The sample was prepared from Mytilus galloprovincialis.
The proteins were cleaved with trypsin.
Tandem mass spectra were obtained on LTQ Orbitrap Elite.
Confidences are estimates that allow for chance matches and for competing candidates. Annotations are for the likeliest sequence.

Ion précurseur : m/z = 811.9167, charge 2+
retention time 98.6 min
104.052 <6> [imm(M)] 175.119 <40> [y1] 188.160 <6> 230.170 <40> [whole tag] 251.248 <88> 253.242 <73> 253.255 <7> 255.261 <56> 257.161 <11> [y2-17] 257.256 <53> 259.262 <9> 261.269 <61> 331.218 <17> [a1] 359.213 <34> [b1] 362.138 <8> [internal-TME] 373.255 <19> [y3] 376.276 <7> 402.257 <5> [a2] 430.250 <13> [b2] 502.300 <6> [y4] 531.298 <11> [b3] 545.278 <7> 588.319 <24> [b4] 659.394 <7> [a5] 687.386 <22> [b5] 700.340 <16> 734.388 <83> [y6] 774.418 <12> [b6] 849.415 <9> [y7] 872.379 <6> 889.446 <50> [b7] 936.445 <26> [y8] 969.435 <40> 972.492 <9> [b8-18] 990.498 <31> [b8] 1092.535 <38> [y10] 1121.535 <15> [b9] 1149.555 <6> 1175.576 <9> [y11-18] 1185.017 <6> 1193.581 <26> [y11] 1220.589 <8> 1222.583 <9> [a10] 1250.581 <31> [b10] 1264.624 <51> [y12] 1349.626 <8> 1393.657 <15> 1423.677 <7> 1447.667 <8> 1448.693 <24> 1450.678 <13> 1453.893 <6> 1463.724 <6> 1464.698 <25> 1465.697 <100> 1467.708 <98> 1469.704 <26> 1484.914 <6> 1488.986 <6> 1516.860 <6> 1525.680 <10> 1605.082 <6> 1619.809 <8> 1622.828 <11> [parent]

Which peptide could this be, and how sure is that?
1. (tmt)-EATGVSDTMEVVR - 99%

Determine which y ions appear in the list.
y1, y3, y4, y6, y7, y8, y10, y11 and y12.